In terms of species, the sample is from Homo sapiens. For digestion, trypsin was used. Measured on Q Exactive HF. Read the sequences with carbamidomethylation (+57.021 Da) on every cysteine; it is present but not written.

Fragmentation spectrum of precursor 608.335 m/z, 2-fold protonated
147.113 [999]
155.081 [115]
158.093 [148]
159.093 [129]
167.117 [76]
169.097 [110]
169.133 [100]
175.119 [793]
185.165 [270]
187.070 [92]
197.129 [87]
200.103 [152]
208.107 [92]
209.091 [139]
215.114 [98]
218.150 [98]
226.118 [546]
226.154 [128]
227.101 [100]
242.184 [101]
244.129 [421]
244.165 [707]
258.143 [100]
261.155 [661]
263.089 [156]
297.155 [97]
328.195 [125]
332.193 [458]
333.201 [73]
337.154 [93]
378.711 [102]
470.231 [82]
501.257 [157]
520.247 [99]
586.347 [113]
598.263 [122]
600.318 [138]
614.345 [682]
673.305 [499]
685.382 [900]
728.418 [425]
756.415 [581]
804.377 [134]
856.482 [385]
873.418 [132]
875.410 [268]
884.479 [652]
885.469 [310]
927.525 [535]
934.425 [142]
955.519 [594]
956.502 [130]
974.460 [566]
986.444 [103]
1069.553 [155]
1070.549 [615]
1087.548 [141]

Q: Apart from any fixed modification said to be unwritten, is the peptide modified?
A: No.

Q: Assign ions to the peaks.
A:
147.113 → y1 +K
261.155 → y2 +N
332.193 → y3 +A
501.257 → b4
614.345 → b5 +L
685.382 → b6 +A
756.415 → b7 +A
378.711 → b7(2+)
884.479 → b8 +Q
955.519 → b9 +A
1069.553 → b10 +N
244.129 → y2-NH3
586.347 → a5
728.418 → a7
856.482 → a8

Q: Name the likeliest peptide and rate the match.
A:
* RCALLAAQANK | confident

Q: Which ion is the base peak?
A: m/z 147.113 is labelled y1, which refers to the last residue (K), charge 1+.